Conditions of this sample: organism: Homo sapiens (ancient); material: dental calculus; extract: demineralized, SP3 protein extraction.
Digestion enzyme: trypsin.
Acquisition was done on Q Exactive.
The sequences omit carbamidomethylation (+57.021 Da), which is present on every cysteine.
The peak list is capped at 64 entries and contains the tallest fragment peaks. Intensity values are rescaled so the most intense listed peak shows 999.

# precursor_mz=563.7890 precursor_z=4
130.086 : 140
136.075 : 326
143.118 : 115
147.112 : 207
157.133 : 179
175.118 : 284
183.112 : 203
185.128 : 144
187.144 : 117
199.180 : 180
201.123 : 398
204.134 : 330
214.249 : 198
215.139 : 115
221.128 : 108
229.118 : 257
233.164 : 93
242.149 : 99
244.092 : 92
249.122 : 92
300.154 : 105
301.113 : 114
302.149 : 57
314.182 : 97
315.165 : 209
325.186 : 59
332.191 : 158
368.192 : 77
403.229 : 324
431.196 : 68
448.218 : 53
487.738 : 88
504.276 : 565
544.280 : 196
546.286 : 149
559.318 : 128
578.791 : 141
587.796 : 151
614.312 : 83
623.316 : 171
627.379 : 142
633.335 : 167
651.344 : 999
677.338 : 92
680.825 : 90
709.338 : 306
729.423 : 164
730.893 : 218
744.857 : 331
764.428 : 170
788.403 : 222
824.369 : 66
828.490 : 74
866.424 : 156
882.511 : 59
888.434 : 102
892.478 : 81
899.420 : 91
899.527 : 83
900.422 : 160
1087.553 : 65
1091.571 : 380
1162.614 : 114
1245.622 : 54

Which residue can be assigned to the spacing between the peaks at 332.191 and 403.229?
A difference of 71.038 is observed; it matches alanine (A), residue mass 71.037.

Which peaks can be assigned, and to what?
130.086	y1-17
147.112	y1
157.133	AI-28 internal
183.112	b2-17
185.128	AI internal
201.123	LS internal
204.134	y2
221.128	FT-28 internal
229.118	DL internal
242.149	GAI internal
244.092	AN(deam)G internal
249.122	FT internal
314.182	y3-18
315.165	y3-17
332.191	y3
403.229	y4
431.196	b8(2+)
448.218	FTAQ internal
487.738	b9(2+)
504.276	y5
544.280	b10(2+)
578.791	b11-18(2+)
587.796	b11(2+)
614.312	b12-18(2+)
623.316	b12(2+)
633.335	y6-18
651.344	y6
680.825	b13(2+)
709.338	b14(2+)
744.857	b15(2+)
764.428	y7
866.424	b17-17(2+)
892.478	y9
1087.553	b10
1245.622	b12

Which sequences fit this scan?
KAGM(ox)ERGDLLSAN(deam)GAIFTAQGK
ID confidence: almost certain, 99%
Other possibilities: none

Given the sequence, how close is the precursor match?
The calculated m/z is 563.7889, so the error is +0.1 ppm.

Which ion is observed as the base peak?
m/z 651.344 is assigned as y6, that is, the last 6 residues (FTAQGK), charge 1+.